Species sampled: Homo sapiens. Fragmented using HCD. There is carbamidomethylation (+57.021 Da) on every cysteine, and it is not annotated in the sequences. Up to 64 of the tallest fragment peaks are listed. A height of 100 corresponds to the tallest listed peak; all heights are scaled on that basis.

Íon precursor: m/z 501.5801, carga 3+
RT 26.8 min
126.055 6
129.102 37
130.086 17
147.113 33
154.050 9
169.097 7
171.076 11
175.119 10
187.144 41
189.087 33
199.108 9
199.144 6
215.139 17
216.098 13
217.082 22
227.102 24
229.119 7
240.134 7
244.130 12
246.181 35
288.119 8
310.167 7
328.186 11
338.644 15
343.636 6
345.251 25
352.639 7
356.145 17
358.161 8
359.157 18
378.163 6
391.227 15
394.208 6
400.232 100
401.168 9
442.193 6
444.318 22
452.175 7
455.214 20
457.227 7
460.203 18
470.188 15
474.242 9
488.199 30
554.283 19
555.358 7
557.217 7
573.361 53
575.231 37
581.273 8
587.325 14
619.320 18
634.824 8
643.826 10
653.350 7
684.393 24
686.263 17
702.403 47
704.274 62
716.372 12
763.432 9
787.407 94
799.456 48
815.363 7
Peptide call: SEKDDEPEEVVVK
ID confidence: secure
Elemental formula: C63H103N15O27 | Monoisotopic mass: 1501.7148 Da | Share of listed intensity explained: 72% | Protein match: DNA excision repair protein ERCC-6-like (ERCC6L, Q2NKX8) | Protein positions: 1004-1016 | Organism: Homo sapiens | Observed mass: 1501.718 Da | Residues the ladder does not order: S1-E2, K3-D4
Annotation: y1 147.113, y2 246.181, y3 345.251, y4 444.318, y5 573.361, y6 702.403, y7 799.456, y7++ 400.232, y11++ 643.826, b2 217.082, b4 460.203, b5 575.231, b5++ 288.119, b6 704.274, b6++ 352.639, b7++ 401.168, y1-H2O 129.102, y1-NH3 130.086, y6-H2O 684.393, y7-H2O++ 391.227, y11-H2O++ 634.824, b4-H2O 442.193, b5-H2O 557.217, b6-H2O 686.263, b6-H2O++ 343.636, a2 189.087, int EP-CO 199.108, int VV 199.144, int EP 227.102, int EV 229.119, int KD 244.130, int EVV 328.186, int EPE 356.145, int EEV 358.161, int KDD 359.157, int PEEV 455.214, int EEVV 457.227, int EKDD 488.199, int PEEVV 554.283, int PEEVVV 653.350